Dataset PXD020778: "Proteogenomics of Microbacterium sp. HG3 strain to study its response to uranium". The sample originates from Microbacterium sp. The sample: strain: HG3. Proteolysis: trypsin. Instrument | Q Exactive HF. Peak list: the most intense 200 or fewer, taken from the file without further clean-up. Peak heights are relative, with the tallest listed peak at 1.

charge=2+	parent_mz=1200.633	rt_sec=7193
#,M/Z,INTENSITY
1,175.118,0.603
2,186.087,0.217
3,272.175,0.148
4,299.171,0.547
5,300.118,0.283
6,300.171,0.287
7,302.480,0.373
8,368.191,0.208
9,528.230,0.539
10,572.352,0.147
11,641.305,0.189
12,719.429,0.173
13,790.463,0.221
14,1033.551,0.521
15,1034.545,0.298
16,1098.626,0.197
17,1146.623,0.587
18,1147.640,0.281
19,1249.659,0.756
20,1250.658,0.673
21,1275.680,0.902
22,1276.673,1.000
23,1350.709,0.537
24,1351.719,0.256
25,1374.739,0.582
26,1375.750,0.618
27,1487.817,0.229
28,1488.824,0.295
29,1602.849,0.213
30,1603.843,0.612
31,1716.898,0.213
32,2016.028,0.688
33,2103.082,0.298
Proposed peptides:
1. QGISPSDLDLVEINEAFGAVVAR (high)
Modified residues: none
Chemical formula: C105H170N28O36
Monoisotopic mass: 2399.2333 Da
Share of listed intensity explained: 58%
Bonds covered: 12 of 22
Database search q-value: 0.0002
Peaks accounted for: 1276.673 y12+i, 1275.680 y12, 1375.750 y13+i, 175.118 y1, 1146.623 y11, 1374.739 y13, 299.171 b3, 528.230 PSDLD internal, 1033.551 y10, 1488.824 y14+i, 300.118 PSD internal, 1487.817 y14, 790.463 y8, 186.087 b2, 1602.849 y15, 368.191 b4-H2O, 719.429 y7, 572.352 y6